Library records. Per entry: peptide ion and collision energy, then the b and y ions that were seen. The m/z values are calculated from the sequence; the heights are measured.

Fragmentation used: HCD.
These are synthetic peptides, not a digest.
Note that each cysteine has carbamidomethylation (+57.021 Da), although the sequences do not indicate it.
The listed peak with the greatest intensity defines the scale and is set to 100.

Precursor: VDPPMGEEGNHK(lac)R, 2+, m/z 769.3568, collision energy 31
-----
175.119/8 y1
215.103/2 b2
312.155/1 b3
375.235/2 y2
406.704/1 y6²⁺
409.208/1 b4
471.225/1 y7²⁺
499.736/1 y8²⁺
512.294/1 y3
540.249/1 b5
565.256/2 y9²⁺
597.270/1 b6
613.783/19 y10²⁺
626.337/1 y4
662.309/100 y11²⁺
683.358/1 y5
719.823/1 y12²⁺
812.401/1 y6
855.355/1 b8
941.444/1 y7
998.465/4 y8
1129.505/4 y9
1226.558/8 y10
1323.611/1 y11
-----

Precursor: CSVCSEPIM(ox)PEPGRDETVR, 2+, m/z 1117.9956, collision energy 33
-----
175.119/100 y1
375.235/39 y3
504.278/64 y4
756.877/35 y13²⁺
929.480/45 y8
-----

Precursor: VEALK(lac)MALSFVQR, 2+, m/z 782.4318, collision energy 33
-----
175.119/17 y1
229.118/36 b2
300.155/42 b3
303.178/6 y2
402.246/6 y3
413.239/7 b4
549.314/11 y4
613.356/4 b5
636.346/35 y5
732.898/4 y12²⁺
744.396/2 b6
749.430/29 y6
820.468/59 y7
951.508/100 y8
1151.624/52 y9
1264.708/16 y10
1335.745/18 y11
1464.788/2 y12
-----

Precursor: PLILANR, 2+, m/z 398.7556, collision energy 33
-----
175.119/47 y1
211.144/65 b2
289.162/3 y2
324.228/5 b3
360.199/21 y3
473.283/58 y4
586.367/100 y5
699.451/61 y6
-----

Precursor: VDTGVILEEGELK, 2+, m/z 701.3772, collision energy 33
-----
147.113/10 y1
215.103/29 b2
260.197/11 y2
316.150/7 b3
373.172/30 b4
389.239/2 y3
446.261/20 y4
465.761/1 y8²⁺
472.240/14 b5
575.304/24 y5
585.324/4 b6
704.346/36 y6
817.430/72 y7
930.514/100 y8
1029.583/12 y9
1086.604/28 y10
1187.652/22 y11
1302.679/10 y12
-----

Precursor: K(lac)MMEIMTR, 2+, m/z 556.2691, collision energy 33
-----
175.119/22 y1
276.167/5 y2
332.164/16 b2
407.207/11 y3
463.204/8 b3
520.291/23 y4
592.247/2 b4
649.334/28 y5
780.374/100 y6
911.415/43 y7
-----

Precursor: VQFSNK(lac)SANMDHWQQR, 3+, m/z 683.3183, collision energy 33
-----
175.119/24 y1
228.134/100 b2
303.178/19 y2
375.203/8 b3
377.691/10 y5²⁺
431.236/36 y3
435.204/3 y6²⁺
500.725/2 y7²⁺
557.746/11 y8²⁺
593.265/15 y9²⁺
617.315/55 y4
636.781/40 y10²⁺
736.839/29 y11²⁺
754.374/72 y5
776.394/4 b6
793.860/24 y12²⁺
837.376/44 y13²⁺
869.401/39 y6
910.910/50 y14²⁺
974.940/3 y15²⁺
1000.442/22 y7
1114.485/39 y8
1185.522/44 y9
1272.554/71 y10
1472.670/10 y11
1586.713/2 y12
-----

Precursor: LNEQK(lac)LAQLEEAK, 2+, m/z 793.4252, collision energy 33
-----
147.113/40 y1
218.150/23 y2
228.134/56 b2
347.193/15 y3
357.177/26 b3
476.235/28 y4
485.235/10 b4
589.319/38 y5
685.352/8 b5
717.378/24 y6
788.415/100 y7
869.473/3 b7
901.499/79 y8
1101.615/62 y9
1229.674/20 y10
1358.716/18 y11
-----

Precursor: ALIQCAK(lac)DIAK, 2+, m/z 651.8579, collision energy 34
-----
147.113/6 y1
185.128/100 b2
218.150/4 y2
298.213/3 b3
331.234/2 y3
426.271/2 b4
446.261/3 y4
578.805/2 b10²⁺
646.377/4 y5
657.339/3 b6
717.414/7 y6
857.455/2 b7
-----

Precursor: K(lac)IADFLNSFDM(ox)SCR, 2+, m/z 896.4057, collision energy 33
-----
175.119/41 y1
314.207/100 b2
385.245/52 b3
500.271/40 b4
647.340/18 b5
-----

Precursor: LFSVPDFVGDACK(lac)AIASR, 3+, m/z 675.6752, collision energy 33
-----
175.119/33 y1
223.640/2 y4²⁺
261.160/45 b2
262.151/36 y2
333.188/81 y3
348.192/31 b3
359.216/3 y6²⁺
446.272/62 y4
517.309/100 y5
659.340/7 b6
683.843/3 y12²⁺
717.425/59 y6
806.408/7 b7
1120.542/15 y10
-----

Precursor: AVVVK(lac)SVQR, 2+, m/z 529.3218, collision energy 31
-----
171.113/100 b2
175.119/39 y1
270.181/61 b3
303.178/8 y2
345.201/16 y5²⁺
369.250/1 b4
394.735/16 y6²⁺
402.246/13 y3
442.266/4 b8²⁺
444.269/18 y7²⁺
489.278/53 y4
569.366/3 b5
656.398/1 b6
689.394/91 y5
788.462/88 y6
887.531/74 y7
-----